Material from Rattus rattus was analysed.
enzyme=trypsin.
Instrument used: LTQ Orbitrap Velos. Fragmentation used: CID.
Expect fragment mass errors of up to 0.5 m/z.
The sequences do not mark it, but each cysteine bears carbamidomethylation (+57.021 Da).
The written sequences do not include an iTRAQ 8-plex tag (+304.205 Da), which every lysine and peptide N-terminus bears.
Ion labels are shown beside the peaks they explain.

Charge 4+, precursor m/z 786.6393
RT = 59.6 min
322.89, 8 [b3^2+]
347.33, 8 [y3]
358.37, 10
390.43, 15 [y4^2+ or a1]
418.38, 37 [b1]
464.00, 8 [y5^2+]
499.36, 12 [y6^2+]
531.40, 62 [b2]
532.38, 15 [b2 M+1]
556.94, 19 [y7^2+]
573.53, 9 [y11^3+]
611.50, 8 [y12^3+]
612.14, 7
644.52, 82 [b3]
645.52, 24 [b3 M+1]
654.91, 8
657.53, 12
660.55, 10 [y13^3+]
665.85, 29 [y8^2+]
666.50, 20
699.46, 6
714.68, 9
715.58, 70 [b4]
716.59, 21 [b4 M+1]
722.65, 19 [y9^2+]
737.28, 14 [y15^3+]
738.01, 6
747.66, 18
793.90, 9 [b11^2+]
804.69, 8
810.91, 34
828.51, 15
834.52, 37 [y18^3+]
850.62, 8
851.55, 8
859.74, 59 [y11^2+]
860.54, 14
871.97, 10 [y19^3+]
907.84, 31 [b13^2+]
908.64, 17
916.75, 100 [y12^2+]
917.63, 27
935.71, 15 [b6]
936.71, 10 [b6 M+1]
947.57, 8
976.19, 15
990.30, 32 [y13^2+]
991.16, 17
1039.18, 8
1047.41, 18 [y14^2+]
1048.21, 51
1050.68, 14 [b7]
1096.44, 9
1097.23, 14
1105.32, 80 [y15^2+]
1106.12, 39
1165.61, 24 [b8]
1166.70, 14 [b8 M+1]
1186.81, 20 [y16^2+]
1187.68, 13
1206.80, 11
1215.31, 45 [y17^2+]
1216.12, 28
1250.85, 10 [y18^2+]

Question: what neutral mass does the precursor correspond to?
The value is 3142.528 Da, the product of (m/z − 1.00728) and 4.

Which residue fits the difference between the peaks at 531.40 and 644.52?
Peak-to-peak difference 113.12; matches leucine or isoleucine (L/I), residue mass 113.08.

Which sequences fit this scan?
LLLAGYDDFNCNIW[Dioxidation]DAM[Oxidation]KGDR
Conf.: probable